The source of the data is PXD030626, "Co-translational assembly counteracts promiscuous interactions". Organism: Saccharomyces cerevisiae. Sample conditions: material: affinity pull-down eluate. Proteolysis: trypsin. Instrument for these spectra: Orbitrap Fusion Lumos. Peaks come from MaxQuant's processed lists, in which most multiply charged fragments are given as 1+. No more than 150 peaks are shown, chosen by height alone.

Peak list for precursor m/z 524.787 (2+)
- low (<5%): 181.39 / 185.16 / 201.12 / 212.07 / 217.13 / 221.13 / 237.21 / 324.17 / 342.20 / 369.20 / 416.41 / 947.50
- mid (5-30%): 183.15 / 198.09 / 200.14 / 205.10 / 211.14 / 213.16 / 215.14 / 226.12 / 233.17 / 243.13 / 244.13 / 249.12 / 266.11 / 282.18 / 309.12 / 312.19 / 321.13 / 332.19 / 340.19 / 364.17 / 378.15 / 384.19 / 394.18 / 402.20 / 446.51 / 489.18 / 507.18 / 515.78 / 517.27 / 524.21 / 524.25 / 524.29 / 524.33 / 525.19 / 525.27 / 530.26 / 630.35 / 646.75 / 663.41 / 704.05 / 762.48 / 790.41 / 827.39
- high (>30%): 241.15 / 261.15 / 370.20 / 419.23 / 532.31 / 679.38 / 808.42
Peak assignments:
* 261.15 = y(2)
* 332.19 = y(3)
* 419.23 = y(4)
* 532.31 = y(5)
* 679.38 = y(6)
* 340.19 = y(6) 2+
* 808.42 = y(7)
* 241.15 = b(2)
* 370.20 = b(3)
* 517.27 = b(4)
* 630.35 = b(5)
* 244.13 = y(2)-NH3
* 402.20 = y(4)-NH3
* 790.41 = y(7)-H2O
* 213.16 = a(2)
* 342.20 = a(3)
* 515.78 = precursor-H2O 2+
* 201.12 = int. LS
* 215.14 = int. IE-CO
* 243.13 = int. IE
Putative peptide: (+27.99)-VIEFLSANK (0.90)
Formula: C48H77N11O15 | Calculated mass: 1047.5601 Da | Share of listed intensity explained: 68% | Bonds covered: 6 of 8 | Species: Saccharomyces cerevisiae | Order taken from the database: V1-I2, N8-K9